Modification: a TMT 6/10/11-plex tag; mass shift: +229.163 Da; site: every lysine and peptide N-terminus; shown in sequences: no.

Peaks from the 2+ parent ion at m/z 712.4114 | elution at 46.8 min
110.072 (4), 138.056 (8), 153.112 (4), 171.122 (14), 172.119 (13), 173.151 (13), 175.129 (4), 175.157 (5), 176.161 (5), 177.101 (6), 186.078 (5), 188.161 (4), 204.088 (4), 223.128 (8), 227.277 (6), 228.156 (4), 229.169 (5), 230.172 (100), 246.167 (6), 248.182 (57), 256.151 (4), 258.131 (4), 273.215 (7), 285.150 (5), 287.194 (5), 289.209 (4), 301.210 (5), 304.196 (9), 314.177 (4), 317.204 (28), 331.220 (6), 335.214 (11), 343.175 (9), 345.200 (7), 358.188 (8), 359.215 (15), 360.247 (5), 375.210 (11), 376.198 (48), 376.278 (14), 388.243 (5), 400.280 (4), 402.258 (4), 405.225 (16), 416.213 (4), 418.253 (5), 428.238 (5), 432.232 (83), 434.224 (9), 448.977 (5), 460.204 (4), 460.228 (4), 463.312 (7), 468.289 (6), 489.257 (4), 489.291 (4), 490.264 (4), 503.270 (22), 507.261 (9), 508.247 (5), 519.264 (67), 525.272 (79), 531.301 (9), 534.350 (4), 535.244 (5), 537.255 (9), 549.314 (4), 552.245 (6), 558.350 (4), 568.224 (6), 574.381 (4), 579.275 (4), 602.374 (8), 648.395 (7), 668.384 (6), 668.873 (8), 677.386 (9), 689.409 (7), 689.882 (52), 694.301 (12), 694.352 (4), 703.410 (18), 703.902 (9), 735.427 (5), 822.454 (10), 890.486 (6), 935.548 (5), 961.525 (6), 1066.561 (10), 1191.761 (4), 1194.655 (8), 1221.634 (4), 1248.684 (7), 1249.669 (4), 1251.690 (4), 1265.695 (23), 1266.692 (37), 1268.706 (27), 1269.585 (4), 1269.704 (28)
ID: ASTISSNASK
Estimated confidence: 90%
Also possible: none found
Calculated monoisotopic mass: 1422.8084 Da | Precursor mass error: -0.1 ppm | Share of listed intensity explained: 21% | From protein: PRELI domain containing protein 3B (PRELID3B, Q9Y3B1) | Residues: 146-155 | Organism: Homo sapiens | Neutral mass: 1422.808 Da | Specificity: one end was not made by the enzyme
Fragment ions: 230.172 [tag ion] | 273.215 [a1] | 301.210 [b1] | 359.215 [y5-H2O 2+] | 360.247 [a2] | 376.278 [y1] | 388.243 [b2] | 463.312 [y2] | 489.291 [b3] | 534.350 [y3] | 574.381 [a4] | 602.374 [b4] | 648.395 [y4] | 689.409 [b5] | 703.410 [precursor-H2O 2+] | 703.902 [precursor-NH3 2+] | 735.427 [y5] | 822.454 [y6] | 890.486 [b7] | 935.548 [y7] | 961.525 [b8]

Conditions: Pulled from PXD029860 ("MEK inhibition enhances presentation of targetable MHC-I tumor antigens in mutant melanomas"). Sample from Homo sapiens. Conditions of this sample: strain: SK-MEL-28; material: melanoma cells. Proteins were cut into peptides with trypsin. Fragmentation was carried out by HCD, with Orbitrap Exploris 480 as the instrument.